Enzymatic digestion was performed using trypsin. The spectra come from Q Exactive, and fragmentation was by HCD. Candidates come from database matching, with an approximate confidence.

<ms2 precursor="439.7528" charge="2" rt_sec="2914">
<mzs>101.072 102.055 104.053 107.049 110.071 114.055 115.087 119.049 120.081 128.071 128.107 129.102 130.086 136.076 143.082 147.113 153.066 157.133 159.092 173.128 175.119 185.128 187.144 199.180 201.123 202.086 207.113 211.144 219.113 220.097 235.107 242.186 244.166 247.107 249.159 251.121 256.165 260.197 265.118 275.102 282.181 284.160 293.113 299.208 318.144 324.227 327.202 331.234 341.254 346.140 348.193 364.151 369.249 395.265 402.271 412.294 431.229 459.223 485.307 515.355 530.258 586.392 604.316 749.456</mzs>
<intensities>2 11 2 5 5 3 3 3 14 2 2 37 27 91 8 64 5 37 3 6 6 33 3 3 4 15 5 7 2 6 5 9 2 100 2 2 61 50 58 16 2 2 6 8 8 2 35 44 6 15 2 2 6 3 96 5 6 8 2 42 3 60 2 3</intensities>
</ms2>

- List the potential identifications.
  EYALAALK (99%)

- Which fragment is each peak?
    402.271 y4+
  136.076 Y immonium
  147.113 y1+
  256.165 int(ALA)
  586.392 y6+
  265.118 a2+
  260.197 y2+
  331.234 y3+
  515.355 y5+
  129.102 y1-H2O+
  157.133 int(AL-CO)
  327.202 int(ALAA)
  185.128 int(AL)
  130.086 y1-NH3+
  275.102 b2-H2O+
  346.140 b3-H2O+
  102.055 a1+
  242.186 y2-H2O+
  459.223 b4-H2O+
  143.082 int(AA)
  369.249 int(LAAL)
  293.113 b2+
  207.113 int(YA-CO)
  235.107 int(YA)
  749.456 y7+
  530.258 b5-H2O+
  115.087 int(AA-CO)
  348.193 int(YAL)
  364.151 b3+

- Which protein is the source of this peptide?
  Probable ATP-dependent RNA helicase DDX23 (Dmel\CG10333, Q9VJ74), residues 706 to 713; the same sequence is also encoded elsewhere (other genes: 1).